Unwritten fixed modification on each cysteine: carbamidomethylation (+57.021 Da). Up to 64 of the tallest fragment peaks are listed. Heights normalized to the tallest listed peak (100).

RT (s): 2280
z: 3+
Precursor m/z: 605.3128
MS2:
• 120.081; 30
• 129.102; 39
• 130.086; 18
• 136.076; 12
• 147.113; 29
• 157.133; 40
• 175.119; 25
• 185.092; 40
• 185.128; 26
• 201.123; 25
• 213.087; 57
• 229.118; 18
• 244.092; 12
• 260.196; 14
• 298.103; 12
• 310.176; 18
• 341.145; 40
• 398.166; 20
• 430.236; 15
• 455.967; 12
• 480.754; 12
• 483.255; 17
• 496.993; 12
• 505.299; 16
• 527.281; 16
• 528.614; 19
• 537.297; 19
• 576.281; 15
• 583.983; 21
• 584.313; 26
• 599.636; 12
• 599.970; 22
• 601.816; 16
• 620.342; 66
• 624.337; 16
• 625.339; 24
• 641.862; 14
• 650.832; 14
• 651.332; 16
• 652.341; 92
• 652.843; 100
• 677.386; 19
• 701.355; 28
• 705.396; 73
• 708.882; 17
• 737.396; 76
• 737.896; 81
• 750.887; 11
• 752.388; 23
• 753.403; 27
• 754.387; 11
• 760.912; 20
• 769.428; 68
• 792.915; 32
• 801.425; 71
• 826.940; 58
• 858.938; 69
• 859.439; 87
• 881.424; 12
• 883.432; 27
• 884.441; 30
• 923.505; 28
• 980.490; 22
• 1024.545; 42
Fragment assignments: {"y1": 175.119, "y4": 430.236, "y8++": 480.754, "y9++": 537.297, "y10++": 601.816, "y11++": 652.341, "y12++": 708.882, "y13++": 737.396, "y14++": 801.425, "y15++": 858.938, "b2": 213.087, "b3": 341.145, "b4": 398.166, "y9-CH4SO++": 505.299, "y11-CH4SO++": 620.342, "y13-CH4SO++": 705.396, "y14-CH4SO++": 769.428, "y14-NH3++": 792.915, "y15-CH4SO++": 826.940, "a2": 185.092, "p-CH4SO+++": 583.983, "p-NH3+++": 599.636, "p-CH4SO+++ M+1": 584.313, "p-NH3+++ M+1": 599.970, "y11++ M+1": 652.843, "y13++ M+1": 737.896, "y15++ M+1": 859.439}
Peptide: PDQGITEILM(ox)NRPSAR, probability 0.99
Modifications: oxidation on M10 | Intensity explained: 62% | Protein: Enoyl-CoA hydratase domain-containing protein 2, mitochondrial (ECHDC2, Q86YB7) | Protein's organism: Homo sapiens | Observed mass: 1812.917 Da

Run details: The sample is from Homo sapiens. Frag. method: HCD.